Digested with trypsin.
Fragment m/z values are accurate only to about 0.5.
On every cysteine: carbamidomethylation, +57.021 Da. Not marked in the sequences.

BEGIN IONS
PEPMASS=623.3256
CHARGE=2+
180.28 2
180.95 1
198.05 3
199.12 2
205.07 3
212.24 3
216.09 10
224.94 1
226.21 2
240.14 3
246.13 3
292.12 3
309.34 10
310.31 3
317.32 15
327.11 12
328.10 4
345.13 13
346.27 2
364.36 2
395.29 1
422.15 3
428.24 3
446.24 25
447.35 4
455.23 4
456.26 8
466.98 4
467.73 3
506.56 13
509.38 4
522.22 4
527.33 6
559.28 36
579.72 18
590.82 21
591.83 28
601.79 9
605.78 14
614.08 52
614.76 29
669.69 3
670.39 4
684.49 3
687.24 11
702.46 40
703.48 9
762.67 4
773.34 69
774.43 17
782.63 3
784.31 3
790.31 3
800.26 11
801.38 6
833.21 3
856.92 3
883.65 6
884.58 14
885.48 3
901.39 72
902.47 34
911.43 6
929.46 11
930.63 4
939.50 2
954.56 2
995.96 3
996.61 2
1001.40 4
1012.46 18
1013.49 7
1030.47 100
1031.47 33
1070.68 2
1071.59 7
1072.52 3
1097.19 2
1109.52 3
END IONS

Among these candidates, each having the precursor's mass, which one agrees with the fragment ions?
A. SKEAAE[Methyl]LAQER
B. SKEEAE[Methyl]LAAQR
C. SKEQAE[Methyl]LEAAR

Answer: C, SKEQAE[Methyl]LEAAR. Matched b and y ions stand at 6 for A, 7 for B and 15 for C.

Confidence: 0.90
Assignments: 198.05 b2-18, 216.09 b2, 246.13 y2, 317.32 y3 or a3, 327.11 b3-18, 345.13 b3, 428.24 y4-18, 446.24 y4, 447.35 y4 isotope, 455.23 b4-18, 456.26 b4-17, 559.28 y5, 579.72 y10^2, 614.08 p-18^2, 687.24 b6, 702.46 y6, 703.48 y6 isotope, 773.34 y7, 774.43 y7 isotope, 800.26 b7, 801.38 b7 isotope, 901.39 y8, 902.47 y8 isotope, 911.43 b8-18, 929.46 b8, 930.63 b8 isotope, 1012.46 y9-18, 1030.47 y9, 1031.47 y9 isotope, 1071.59 b10, 1072.52 b10 isotope